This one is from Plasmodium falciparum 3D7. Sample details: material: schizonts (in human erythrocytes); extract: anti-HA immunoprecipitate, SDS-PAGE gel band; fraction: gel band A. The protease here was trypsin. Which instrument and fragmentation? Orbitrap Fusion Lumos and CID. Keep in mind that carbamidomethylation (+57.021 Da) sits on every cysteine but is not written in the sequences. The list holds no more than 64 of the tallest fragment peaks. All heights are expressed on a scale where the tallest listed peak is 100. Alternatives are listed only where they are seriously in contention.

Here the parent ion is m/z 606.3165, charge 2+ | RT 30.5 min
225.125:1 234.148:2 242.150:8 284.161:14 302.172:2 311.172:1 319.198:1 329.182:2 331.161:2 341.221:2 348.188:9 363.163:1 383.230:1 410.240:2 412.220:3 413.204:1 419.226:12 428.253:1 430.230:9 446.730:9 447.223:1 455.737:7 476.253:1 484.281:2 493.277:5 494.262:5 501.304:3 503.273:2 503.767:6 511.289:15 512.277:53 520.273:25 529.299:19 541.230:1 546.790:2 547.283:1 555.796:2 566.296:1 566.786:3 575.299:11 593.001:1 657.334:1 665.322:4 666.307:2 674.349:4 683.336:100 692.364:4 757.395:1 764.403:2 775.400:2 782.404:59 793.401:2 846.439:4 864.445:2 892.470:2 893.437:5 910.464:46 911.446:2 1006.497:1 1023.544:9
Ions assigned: 234.148 -> y2 +SK, 348.188 -> y3 +N, 419.226 -> y4 +A, 520.273 -> y5 +T, 683.336 -> y6 +Y, 782.404 -> y7 +V, 910.464 -> y8 +Q, 455.737 -> y8^2, 1023.544 -> y9 +I, 512.277 -> y9^2, 555.796 -> y10^2 +S, 302.172 -> b3 +TSI, 430.230 -> b4 +Q, 529.299 -> b5 +V, 692.364 -> b6 +Y, 864.445 -> b8 +TA, 331.161 -> y3-NH3, 665.322 -> y6-H2O, 666.307 -> y6-NH3, 893.437 -> y8-NH3, 446.730 -> y8-H2O^2, 447.223 -> y8-NH3^2, 503.273 -> y9-H2O^2, 503.767 -> y9-NH3^2, 546.790 -> y10-H2O^2, 547.283 -> y10-NH3^2, 284.161 -> b3-H2O, 412.220 -> b4-H2O, 413.204 -> b4-NH3, 511.289 -> b5-H2O, 674.349 -> b6-H2O, 775.400 -> b7-H2O, 846.439 -> b8-H2O, 501.304 -> a5, 242.150 -> IQ internal, 311.172 -> SIQ-H2O internal, 329.182 -> SIQ internal, 341.221 -> IQV internal, 428.253 -> SIQV internal
Proposed sequence: TSIQVYTANSK
Certainty: near certain, 99%
Next best: none found
Modifications: none; Monoisotopic mass: 1210.6194 Da; Precursor mass error: -0.8 ppm; Source protein: Serine-repeat antigen protein 6 (SERA6, Q9TY96)